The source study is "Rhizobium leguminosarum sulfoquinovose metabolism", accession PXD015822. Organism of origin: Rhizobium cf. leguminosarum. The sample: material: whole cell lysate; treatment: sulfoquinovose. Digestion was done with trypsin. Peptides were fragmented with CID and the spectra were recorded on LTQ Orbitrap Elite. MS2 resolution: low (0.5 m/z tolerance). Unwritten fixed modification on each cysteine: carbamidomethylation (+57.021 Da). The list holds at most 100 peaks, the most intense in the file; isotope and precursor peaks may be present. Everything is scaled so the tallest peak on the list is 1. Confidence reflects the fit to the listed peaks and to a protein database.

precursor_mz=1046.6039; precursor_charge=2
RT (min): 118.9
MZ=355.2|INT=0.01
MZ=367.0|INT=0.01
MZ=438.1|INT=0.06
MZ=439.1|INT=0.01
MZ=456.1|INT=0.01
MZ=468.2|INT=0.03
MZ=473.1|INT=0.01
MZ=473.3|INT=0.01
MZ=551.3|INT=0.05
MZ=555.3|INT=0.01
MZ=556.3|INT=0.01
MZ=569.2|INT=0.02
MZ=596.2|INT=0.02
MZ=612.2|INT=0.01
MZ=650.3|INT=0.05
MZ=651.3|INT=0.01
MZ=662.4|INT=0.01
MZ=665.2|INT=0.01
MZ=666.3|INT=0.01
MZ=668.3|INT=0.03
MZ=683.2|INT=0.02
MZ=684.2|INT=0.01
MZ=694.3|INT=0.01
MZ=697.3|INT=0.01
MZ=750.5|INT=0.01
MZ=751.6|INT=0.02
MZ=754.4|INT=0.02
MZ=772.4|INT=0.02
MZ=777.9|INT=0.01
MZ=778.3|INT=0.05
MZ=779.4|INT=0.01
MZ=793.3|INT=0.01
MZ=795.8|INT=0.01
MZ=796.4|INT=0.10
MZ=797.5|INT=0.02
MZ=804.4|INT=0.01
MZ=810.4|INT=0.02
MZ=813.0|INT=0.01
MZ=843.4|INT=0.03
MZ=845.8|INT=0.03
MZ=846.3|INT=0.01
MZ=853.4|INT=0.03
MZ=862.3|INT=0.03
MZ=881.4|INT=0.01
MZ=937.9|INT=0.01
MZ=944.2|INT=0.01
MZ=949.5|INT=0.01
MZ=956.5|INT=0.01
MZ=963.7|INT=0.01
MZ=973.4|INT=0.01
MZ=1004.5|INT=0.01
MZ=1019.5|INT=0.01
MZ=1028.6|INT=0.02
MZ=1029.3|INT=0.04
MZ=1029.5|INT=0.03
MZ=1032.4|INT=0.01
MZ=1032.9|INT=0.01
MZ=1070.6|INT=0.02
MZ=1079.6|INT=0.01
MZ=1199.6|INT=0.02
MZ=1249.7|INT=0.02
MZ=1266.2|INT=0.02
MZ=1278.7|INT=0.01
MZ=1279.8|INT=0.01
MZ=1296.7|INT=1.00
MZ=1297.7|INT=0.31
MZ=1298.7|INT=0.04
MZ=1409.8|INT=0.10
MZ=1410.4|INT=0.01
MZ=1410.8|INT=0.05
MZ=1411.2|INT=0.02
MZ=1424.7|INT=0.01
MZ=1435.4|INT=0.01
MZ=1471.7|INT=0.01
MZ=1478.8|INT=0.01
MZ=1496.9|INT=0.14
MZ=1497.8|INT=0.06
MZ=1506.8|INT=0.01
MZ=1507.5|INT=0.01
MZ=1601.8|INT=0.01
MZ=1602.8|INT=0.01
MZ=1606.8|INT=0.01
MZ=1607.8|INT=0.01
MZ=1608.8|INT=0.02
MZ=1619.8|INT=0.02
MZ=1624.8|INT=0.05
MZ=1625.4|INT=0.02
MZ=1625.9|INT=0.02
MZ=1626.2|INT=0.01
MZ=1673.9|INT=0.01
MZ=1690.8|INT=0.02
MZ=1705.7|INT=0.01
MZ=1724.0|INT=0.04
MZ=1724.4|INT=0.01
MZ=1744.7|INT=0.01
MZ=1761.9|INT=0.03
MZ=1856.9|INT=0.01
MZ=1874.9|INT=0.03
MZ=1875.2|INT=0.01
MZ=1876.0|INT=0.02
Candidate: ALAIVQSLPENIADALAAIAK
Confidence: high, 99%
PTMs: none
Chemical formula: C94H162N24O29
Monoisotopic mass: 2091.1940 Da
Precursor mass error: -0.3 ppm
Matched intensity: 62%
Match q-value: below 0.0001
Precursor neutral mass: 2091.193 Da
Residues whose order the peaks leave open: A1-I4, P9-I12, A13-L16, A20-K21
Annotated peaks: 468.2 b5 | 778.3 b8-H2O | 796.4 b8 | 797.5 b8 iso1 | 843.4 y9 | 853.4 y17-H2O²⁺ | 862.3 y17²⁺ | 1249.7 b12 | 1296.7 y13 | 1297.7 y13 iso1 | 1409.8 y14 | 1496.9 y15 | 1497.8 y15 iso1 | 1619.8 b16 | 1624.8 y16 | 1724.0 y17 | 1761.9 b18 | 1874.9 b19